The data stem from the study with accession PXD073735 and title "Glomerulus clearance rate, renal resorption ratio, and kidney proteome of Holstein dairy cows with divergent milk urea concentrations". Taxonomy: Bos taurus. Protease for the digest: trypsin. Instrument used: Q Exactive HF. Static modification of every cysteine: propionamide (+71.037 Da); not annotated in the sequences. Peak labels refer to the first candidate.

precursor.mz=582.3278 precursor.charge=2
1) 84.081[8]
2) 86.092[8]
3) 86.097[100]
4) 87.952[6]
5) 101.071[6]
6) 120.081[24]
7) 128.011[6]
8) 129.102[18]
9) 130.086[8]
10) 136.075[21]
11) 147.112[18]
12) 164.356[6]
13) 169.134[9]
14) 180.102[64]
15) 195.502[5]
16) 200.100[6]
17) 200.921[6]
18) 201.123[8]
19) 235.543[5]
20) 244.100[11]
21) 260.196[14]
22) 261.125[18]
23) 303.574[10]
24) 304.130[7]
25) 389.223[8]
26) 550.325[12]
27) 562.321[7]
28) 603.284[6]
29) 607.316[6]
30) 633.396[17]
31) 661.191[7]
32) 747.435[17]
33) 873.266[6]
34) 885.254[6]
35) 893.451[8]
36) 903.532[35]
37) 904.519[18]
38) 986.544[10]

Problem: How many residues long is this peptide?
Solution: A total of 10 residues.

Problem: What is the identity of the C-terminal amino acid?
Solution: Lysine, i.e. K.

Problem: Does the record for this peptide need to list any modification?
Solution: Yes, the peptide is modified: oxidation on M2.

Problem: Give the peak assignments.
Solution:
147.112	y1 +K
260.196	y2 +L
633.396	y5 +PYI
747.435	y6 +N
903.532	y8 +GV
261.125	b2 +IM(ox)
129.102	y1-H2O
130.086	y1-NH3
550.325	precursor-CH4SO^2
304.130	int(M(ox)GV)
84.081	imm K-NH3
86.097	imm L/I
136.075	imm Y

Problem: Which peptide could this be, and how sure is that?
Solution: IM(ox)GVNPYILK
Chance of being right: 0.99

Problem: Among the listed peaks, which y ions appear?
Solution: y1, y2, y5, y6 and y8.

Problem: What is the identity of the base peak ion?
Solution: The signal at m/z 86.097 is annotated imm L/I: the immonium ion of leucine or isoleucine.